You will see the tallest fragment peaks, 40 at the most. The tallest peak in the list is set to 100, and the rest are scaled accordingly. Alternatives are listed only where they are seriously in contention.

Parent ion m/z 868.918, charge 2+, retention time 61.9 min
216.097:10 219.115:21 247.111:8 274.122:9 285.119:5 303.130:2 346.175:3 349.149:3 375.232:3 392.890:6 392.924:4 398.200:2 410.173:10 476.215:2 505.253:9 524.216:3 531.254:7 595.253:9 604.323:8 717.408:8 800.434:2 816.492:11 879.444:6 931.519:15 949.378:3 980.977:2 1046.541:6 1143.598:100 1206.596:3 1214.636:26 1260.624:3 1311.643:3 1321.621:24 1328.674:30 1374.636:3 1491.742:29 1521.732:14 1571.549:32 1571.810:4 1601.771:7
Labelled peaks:
y4	505.25
y5 +V	604.32
y6 +L	717.41
y10	1206.60
y11 +D	1321.62
y13 +SI	1521.73
b2 +SQ	216.10
b3 +S	303.13
b3-18	285.12
b4-18	398.20
Call: SQSIDC(cam)DTLLVC(cam)IGR [very strong, 99%]
Elemental formula: C70H121N21O26S2; Calculated monoisotopic mass: 1735.8233 Da; Backbone bonds with an ion: 7 of 14; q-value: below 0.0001

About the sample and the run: In terms of species, the sample is from Schistosoma mansoni. Dissected worm fragments were sonicated, denatured with RapiGest, reduced, alkylated and trypsin-digested; 700 ng of peptides per run were separated over a 90 min gradient on a Q Exactive HF in positive mode with Top16 DDA. Sample conditions: material: esophageal fragment of adult worm; time: adult, 45 days after mouse infection. enzyme=trypsin. The instrument used was Q Exactive HF.